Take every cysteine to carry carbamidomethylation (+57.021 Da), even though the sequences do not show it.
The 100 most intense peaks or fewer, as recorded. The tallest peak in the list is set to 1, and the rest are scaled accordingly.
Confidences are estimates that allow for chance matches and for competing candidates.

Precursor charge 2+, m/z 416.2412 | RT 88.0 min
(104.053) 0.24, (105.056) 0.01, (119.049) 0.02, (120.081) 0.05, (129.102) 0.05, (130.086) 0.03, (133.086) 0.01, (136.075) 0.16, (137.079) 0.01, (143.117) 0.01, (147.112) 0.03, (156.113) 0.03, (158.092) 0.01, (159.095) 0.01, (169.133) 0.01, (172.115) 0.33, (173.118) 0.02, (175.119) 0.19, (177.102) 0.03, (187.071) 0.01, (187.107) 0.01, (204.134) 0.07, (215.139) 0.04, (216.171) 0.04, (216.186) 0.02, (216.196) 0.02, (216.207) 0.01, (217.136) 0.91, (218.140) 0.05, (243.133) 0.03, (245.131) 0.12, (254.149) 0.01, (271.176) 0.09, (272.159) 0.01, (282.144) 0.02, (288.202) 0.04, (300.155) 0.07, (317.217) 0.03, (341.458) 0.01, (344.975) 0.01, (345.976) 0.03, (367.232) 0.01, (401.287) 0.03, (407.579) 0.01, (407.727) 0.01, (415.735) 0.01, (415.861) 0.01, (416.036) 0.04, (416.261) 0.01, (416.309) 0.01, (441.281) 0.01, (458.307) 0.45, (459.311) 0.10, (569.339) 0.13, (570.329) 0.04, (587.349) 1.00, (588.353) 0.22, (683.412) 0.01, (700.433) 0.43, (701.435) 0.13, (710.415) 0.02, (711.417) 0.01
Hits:
1. MLEGIIR [99%]
Modified residues: none; Monoisotopic mass: 830.4684 Da; Matched intensity: 79%; Backbone bonds with an ion: 6 of 6; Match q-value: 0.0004; Protein match: Large ribosomal subunit protein bL25 (rplY, B9LA47); Position in protein: 1-7; Observed mass: 830.468 Da; Residues whose order the peaks leave open: none
Fragment ions: y5 587.349, a2 217.136, y4 458.307, y6 700.433, immonium M 104.053, y5 M+1 588.353, y1 175.119, y6 M+1 701.435, y5-H2O 569.339, b2 245.131, y4 M+1 459.311, y2-NH3 271.176, int(LEG) 300.155, a2 M+1 218.140, int(LE-CO) 215.139, y2 288.202, y5-NH3 570.329, int(LE) 243.133, y3 401.287, int(LEG-H2O) 282.144, y1-NH3 158.092, int(EG) 187.071, y4-NH3 441.281, y6-NH3 683.412, prec-NH3++ 407.727, immonium M M+1 105.056

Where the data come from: Sample species: Nautilia sp. PV-1. Sample details: strain: PV-1; material: cells; genome: NZ_CP026530. The enzyme used for digestion was trypsin. Acquired on Q Exactive HF.